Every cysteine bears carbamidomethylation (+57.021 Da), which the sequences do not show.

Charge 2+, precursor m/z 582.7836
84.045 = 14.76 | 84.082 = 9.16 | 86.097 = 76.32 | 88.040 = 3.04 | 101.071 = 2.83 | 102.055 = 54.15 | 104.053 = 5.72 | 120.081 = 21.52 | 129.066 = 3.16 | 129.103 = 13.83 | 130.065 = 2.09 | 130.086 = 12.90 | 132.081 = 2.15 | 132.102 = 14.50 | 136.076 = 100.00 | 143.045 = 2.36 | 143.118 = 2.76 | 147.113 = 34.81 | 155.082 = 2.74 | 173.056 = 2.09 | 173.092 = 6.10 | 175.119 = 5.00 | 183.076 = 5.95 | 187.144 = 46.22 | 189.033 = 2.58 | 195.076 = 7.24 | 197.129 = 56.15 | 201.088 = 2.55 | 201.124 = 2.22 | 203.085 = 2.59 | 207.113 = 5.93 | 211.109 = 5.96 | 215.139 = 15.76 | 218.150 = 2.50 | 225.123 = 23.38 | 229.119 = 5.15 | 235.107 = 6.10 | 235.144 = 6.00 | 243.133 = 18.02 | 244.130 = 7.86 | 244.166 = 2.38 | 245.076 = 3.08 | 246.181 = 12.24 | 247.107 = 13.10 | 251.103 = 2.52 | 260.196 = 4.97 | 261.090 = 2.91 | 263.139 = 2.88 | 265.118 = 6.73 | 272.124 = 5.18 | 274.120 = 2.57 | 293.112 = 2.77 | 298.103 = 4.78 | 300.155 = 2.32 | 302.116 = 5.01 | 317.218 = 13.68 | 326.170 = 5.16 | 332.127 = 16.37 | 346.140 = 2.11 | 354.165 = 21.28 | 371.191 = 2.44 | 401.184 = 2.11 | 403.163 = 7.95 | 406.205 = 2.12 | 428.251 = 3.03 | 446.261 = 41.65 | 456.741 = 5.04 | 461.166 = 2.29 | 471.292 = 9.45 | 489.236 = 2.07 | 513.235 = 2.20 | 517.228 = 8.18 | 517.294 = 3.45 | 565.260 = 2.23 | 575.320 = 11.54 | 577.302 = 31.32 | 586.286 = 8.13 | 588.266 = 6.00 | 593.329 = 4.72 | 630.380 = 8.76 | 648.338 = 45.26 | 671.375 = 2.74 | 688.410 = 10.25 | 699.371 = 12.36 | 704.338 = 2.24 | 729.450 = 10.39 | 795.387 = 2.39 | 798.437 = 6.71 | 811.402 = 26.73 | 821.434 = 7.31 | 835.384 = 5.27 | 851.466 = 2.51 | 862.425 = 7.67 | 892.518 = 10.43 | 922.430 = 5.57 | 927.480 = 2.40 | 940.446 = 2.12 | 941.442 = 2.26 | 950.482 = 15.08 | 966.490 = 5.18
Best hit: [-17.0265]-QIEYAMEAVK
Match probability: 99%
PTMs: cyclisation to pyroglutamate on the N-terminus
Molecular formula: C52H81N11O17S
Calculated monoisotopic mass: 1163.5533 Da
Mass error: -0.5 ppm
Share of listed intensity explained: 67%
Cleavages seen: 8 of 9
Protein match: Proteasome subunit alpha type-1 (PSMA1, P25786)
Location: 21-30
Taxon: Homo sapiens
Observed mass: 1163.553 Da
Fragment assignments: 136.076 -> immonium Y, 86.097 -> immonium L/I, 197.129 -> a2, 102.055 -> immonium E, 648.338 -> y6, 446.261 -> y4, 147.113 -> y1, 577.302 -> y5, 811.402 -> y7, 225.123 -> b2, 354.165 -> b3, 243.133 -> int(IE), 332.127 -> int(AME), 215.139 -> int(IE-CO), 84.045 -> a1, 129.103 -> y1-H2O, 317.218 -> y3, 130.086 -> y1-NH3, 246.181 -> y2, 84.082 -> immonium K-NH3, 517.228 -> b4, 403.163 -> int(AMEA), 265.118 -> int(EY-CO), 173.092 -> int(EA-CO), 235.107 -> int(YA), 588.266 -> b5, 183.076 -> int(EA-H2O), 207.113 -> b2-H2O, 104.053 -> immonium M, 922.430 -> y8-H2O, 326.170 -> a3, 428.251 -> y4-H2O, 261.090 -> int(ME), 101.071 -> immonium Q, 293.112 -> int(EY), 203.085 -> int(AM), 201.088 -> int(EA), 300.155 -> int(EAV), 941.442 -> y8 13C, 406.205 -> y7²⁺, 940.446 -> y8, 489.236 -> a4

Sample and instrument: The sample comes from Homo sapiens. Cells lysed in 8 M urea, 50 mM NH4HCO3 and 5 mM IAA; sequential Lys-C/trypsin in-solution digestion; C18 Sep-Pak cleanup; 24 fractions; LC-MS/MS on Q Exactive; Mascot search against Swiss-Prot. Conditions of this sample: run type: fraction series; strain: Hep3B; material: cells; health: hepatocellular carcinoma; method: Q Exactive, data-dependent LC-MS/MS; fraction: fraction 3. Fragmentation type: HCD.